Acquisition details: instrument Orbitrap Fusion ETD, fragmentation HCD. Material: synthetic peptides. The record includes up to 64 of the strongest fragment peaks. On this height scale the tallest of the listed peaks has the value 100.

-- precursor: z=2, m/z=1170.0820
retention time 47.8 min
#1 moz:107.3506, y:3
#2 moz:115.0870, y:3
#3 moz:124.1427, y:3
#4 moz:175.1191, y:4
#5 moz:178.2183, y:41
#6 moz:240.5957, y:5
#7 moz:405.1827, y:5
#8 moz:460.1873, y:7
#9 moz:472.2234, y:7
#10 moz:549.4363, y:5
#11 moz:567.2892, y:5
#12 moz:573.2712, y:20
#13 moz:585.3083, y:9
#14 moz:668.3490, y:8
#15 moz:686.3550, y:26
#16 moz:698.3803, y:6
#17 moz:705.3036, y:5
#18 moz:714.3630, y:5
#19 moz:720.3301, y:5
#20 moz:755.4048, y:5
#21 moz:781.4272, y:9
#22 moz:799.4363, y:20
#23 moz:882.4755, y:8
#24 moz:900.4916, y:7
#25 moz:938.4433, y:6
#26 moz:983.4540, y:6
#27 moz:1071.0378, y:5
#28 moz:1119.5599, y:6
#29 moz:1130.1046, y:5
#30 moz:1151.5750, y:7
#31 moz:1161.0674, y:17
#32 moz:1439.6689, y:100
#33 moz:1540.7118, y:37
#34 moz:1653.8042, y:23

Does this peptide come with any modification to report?
Yes, as follows: carbamidomethylation on C4.

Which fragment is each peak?
175.1191: y1, 567.2892: y5, 714.3630: y6, 938.4433: y8, 1439.6689: y13, 720.3301: y13++, 1540.7118: y14, 1653.8042: y15, 1071.0378: y19++, 1119.5599: y20++, 460.1873: b4, 573.2712: b5, 686.3550: b6, 799.4363: b7, 900.4916: b8, 668.3490: b6-H2O, 781.4272: b7-H2O, 882.4755: b8-H2O, 1161.0674: precursor-H2O++, 405.1827: internal-EGAF, 472.2234: internal-PTC[+57.0215]L, 585.3083: internal-PTC[+57.0215]LL

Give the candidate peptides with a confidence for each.
TPTC[+57.0215]LLLTPEGAFHSFGYTAR [very high, 99%]

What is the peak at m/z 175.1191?
mz=175.1191; ion=y1; description=the last residue (R), charge 1+

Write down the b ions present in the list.
b4, b5, b6, b7 and b8.